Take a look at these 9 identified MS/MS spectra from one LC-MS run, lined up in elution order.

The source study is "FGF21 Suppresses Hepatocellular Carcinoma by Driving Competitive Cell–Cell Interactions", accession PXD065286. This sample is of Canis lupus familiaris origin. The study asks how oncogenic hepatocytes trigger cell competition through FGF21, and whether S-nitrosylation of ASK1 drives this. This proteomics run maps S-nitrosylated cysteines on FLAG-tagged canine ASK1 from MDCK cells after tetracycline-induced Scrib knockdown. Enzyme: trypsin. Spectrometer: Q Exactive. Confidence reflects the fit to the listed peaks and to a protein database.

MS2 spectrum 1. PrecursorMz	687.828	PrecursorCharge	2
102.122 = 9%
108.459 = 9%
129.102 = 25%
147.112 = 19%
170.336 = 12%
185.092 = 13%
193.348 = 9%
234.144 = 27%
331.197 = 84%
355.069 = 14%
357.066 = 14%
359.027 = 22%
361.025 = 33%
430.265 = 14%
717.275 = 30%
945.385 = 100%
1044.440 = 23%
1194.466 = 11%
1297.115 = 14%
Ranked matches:
- ASDRDGDLDVPSK: 90%
PTMs: none; Molecular formula: C55H91N17O24; Calculated monoisotopic mass: 1373.6423 Da; Cleavages seen: 5 of 12; Source protein: Golgin A3 (GOLGA3, A0A8C0PBI3); Taxon: Canis lupus
What each peak is: y1 (147.112); y2 (234.144); y3 (331.197); y4 (430.265); b7 (717.275); b9 (945.385); y1-H2O (129.102); internal PS (185.092)

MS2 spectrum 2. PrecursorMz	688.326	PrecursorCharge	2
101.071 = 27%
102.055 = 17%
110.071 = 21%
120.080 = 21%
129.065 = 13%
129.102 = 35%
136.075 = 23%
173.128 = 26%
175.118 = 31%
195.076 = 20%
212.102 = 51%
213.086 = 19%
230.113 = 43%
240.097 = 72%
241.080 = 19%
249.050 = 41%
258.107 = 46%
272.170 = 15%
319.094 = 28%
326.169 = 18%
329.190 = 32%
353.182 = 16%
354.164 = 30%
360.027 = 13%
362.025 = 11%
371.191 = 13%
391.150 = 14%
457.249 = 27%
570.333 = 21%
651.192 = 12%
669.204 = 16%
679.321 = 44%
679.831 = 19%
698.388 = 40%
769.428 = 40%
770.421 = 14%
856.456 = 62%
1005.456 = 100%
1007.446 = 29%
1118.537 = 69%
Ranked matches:
- QEIC[+45.9877]SAQIQGPR: 90%
Source protein: Centrosomal protein 95 (CEP95, A0A8C0NLB4); Taxon: Canis lupus
What each peak is: y1 (175.118); y2 (272.170); y3 (329.190); y4 (457.249); y5 (570.333); y6 (698.388); y7 (769.428); y8 (856.456); y9 (1005.456); y10 (1118.537); b2 (258.107); b3 (371.191); b2-H2O (240.097); b2-NH3 (241.080); b3-H2O (353.182); b3-NH3 (354.164); a1 (101.071); a2 (230.113); precursor-H2O 2+ (679.321); E immonium (102.055)

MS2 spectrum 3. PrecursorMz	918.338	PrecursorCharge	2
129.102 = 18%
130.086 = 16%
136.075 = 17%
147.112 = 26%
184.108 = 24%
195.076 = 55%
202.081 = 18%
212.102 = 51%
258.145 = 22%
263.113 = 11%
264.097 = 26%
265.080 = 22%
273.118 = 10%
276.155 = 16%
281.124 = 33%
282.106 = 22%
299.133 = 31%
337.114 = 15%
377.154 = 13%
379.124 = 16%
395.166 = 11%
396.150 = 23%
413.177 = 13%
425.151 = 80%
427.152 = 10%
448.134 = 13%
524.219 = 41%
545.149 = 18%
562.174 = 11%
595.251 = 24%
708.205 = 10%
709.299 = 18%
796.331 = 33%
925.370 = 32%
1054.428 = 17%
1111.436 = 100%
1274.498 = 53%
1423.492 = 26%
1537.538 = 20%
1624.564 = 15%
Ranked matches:
- NPSNC[+45.9877]YGEESNAVC[+45.9877]EK: 90%
Source protein: Alpha-2-macroglobulin (A2M, Q7SIH1); Taxon: Bos taurus
What each peak is: y1 (147.112); y2 (276.155); y3 (425.151); y4 (524.219); y5 (595.251); y6 (709.299); y7 (796.331); y8 (925.370); y10 (1111.436); y11 (1274.498); y12 (1423.492); y13 (1537.538); y14 (1624.564); b2 (212.102); b3 (299.133); b4 (413.177); b5 (562.174); y1-H2O (129.102); y1-NH3 (130.086); y2-H2O (258.145); b2-NH3 (195.076); b3-H2O (281.124); b3-NH3 (282.106); b4-H2O (395.166); b4-NH3 (396.150); b5-NH3 (545.149); b6-NH3 (708.205); a2 (184.108); internal SN (202.081); internal SNA (273.118); internal PSNC[+45.9877] (448.134); Y immonium (136.075)

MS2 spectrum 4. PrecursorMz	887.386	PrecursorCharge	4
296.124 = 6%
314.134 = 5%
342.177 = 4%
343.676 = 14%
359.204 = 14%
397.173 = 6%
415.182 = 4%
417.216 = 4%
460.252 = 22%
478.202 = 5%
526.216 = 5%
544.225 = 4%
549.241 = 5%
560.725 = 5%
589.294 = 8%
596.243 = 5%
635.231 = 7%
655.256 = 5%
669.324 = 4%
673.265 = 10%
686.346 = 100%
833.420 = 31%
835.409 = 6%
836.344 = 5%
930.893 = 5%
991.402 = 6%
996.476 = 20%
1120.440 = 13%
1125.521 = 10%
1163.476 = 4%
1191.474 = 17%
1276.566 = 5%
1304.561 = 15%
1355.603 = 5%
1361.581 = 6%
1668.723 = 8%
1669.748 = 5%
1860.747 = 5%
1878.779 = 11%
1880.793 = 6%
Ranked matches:
- AEC[+45.9877]ERPTGTEALGTEGTEPSETEEYFPETPSR: 90%
What each peak is: y3 (359.204); y4 (460.252); y5 (589.294); y6 (686.346); y6 2+ (343.676); y7 (833.420); y7 2+ (417.216); y8 (996.476); y9 (1125.521); y11 (1355.603); y14 (1668.723); b5 (635.231); b9 (991.402); b10 (1120.440); b10 2+ (560.725); b11 (1191.474); b11 2+ (596.243); b12 (1304.561); b13 (1361.581); b18 (1878.779); y3-NH3 (342.177); y6-NH3 (669.324); y16-H2O (1880.793); b18-H2O 2+ (930.893); a11 (1163.476); a12 (1276.566); internal EPS-H2O (296.124); internal EPS (314.134); internal TEPS (415.182); internal PSETE (544.225); internal PSETEE (673.265)

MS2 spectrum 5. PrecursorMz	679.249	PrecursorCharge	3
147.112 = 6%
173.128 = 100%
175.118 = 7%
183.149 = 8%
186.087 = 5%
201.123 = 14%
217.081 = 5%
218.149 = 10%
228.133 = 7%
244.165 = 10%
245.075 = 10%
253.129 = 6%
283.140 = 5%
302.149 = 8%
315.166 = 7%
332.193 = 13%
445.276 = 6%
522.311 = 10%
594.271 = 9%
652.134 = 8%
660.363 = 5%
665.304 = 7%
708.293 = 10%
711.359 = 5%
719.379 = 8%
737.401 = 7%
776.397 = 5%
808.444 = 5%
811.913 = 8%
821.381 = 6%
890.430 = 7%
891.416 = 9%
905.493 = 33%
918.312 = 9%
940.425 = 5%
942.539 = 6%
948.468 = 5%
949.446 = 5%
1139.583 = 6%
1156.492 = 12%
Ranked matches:
- SLDEC[+45.9877]C[+45.9877]HSESSTAC[+45.9877]LNAK: 90%
Source protein: Vitamin D-binding protein (GC, Q3MHN5); Taxon: Bos taurus
What each peak is: y1 (147.112); y2 (218.149); y3 (332.193); y4 (445.276); y5 (594.271); y6 (665.304); y9 (940.425); y11 (1156.492); y16 2+ (918.312); b2 (201.123); y3-NH3 (315.166); a2 (173.128); internal NA (186.087); internal SE (217.081); internal LN (228.133); internal DE (245.075)

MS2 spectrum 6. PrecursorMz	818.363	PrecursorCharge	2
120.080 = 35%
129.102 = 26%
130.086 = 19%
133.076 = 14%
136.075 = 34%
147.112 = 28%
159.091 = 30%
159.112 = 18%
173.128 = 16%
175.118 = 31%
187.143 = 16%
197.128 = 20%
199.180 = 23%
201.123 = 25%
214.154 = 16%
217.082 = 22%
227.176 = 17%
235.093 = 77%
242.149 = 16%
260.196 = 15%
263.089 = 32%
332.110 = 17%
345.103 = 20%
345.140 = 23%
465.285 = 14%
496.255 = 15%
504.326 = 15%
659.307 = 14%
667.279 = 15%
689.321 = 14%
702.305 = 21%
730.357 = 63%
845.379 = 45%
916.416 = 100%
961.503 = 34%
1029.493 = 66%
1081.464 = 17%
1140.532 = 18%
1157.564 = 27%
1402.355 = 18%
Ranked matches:
- C[+45.9877]LSEQIADAYSSFR: 90%
Source protein: Torsin-1A-interacting protein 1 (TOR1AIP1, A0A8I3MKN8); Taxon: Canis lupus
What each peak is: y1 (175.118); y4 (496.255); y5 (659.307); y6 (730.357); y7 (845.379); y8 (916.416); y9 (1029.493); y10 (1157.564); b2 (263.089); y10-NH3 (1140.532); b3-H2O (332.110); b6-H2O (702.305); a2 (235.093); internal LS-CO (173.128); internal LS (201.123); internal QI-CO (214.154); internal SE (217.082); internal QI (242.149); internal SEQ (345.140); F immonium (120.080); Y immonium (136.075)

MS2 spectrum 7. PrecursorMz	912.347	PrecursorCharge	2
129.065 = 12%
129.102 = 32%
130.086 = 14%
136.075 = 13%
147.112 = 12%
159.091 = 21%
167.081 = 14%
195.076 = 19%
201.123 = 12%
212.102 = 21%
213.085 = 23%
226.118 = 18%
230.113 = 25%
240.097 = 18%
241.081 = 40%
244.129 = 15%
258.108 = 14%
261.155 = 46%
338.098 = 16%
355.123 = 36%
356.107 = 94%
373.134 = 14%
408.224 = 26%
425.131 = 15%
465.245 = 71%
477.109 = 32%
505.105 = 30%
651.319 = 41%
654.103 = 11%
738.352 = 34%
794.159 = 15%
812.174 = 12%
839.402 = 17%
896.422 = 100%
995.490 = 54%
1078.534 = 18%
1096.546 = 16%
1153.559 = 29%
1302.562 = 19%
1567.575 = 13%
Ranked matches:
- QEDC[+45.9877]C[+45.9877]GTVGTSWGFNK: 90%
What each peak is: y1 (147.112); y2 (261.155); y3 (408.224); y4 (465.245); y5 (651.319); y6 (738.352); y7 (839.402); y8 (896.422); y9 (995.490); y10 (1096.546); y11 (1153.559); y12 (1302.562); b2 (258.108); b3 (373.134); y1-H2O (129.102); y1-NH3 (130.086); y2-NH3 (244.129); y10-H2O (1078.534); b2-H2O (240.097); b2-NH3 (241.081); b3-H2O (355.123); b3-NH3 (356.107); b4-NH3 (505.105); b5-NH3 (654.103); b7-NH3 (812.174); a2 (230.113); internal TV (201.123); W immonium (159.091)

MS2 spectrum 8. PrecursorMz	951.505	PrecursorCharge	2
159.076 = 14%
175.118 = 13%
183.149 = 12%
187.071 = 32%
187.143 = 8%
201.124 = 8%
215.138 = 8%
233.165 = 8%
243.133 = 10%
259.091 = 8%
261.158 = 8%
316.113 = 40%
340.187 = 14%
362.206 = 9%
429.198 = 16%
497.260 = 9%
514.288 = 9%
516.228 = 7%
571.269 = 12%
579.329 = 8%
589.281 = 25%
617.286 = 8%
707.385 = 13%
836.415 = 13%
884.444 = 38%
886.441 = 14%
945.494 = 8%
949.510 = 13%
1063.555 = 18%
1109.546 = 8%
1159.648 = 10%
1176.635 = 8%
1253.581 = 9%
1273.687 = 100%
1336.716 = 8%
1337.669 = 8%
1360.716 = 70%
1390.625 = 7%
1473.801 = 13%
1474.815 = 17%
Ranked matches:
- GEELLSPLNLEQAAYVR: 99%
PTMs: none; Molecular formula: C84H136N22O28; Calculated monoisotopic mass: 1900.9894 Da; Cleavages seen: 12 of 16
What each peak is: y1 (175.118); y5 (579.329); y6 (707.385); y7 (836.415); y8 (949.510); y9 (1063.555); y10 (1176.635); y11 (1273.687); y12 (1360.716); y13 (1473.801); b2 (187.071); b3 (316.113); b4 (429.198); a2 (159.076); internal LS (201.124); internal EL-CO (215.138); internal EL (243.133); internal EE (259.091); y13 isotope (1474.815)

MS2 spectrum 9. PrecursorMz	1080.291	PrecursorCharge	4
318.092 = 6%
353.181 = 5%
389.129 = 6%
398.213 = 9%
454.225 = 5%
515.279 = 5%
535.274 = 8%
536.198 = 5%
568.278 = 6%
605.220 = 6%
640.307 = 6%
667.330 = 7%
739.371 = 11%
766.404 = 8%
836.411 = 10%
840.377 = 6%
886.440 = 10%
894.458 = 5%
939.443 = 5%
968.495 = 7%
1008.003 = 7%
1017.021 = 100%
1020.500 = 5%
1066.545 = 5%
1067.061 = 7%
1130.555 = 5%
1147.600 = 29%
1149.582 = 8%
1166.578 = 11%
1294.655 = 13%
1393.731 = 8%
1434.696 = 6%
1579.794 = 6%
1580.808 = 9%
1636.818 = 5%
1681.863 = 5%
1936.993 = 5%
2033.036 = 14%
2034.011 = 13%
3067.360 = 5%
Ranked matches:
- GNTPEAAAQVVQWVSFADSDIVPPASTWVFPTLGIMHHNK: 90%
PTMs: none; Molecular formula: C197H293N51O57S; Calculated monoisotopic mass: 4317.1317 Da; Cleavages seen: 13 of 39
What each peak is: y3 (398.213); y4 (535.274); y7 (836.411); y10 (1147.600); y11 (1294.655); y12 (1393.731); y13 (1579.794); y17 2+ (968.495); y18 (2033.036); y18 2+ (1017.021); y19 2+ (1066.545); b9 (840.377); b10 (939.443); b12 (1166.578); y10-NH3 (1130.555); y18-H2O 2+ (1008.003); y30-NH3 2+ (1681.863); b11-H2O (1020.500); b14-NH3 (1434.696); internal DSD (318.092); internal PPAS (353.181); internal ADSD (389.129); internal PPAST (454.225); internal PPASTW (640.307); y13 isotope (1580.808)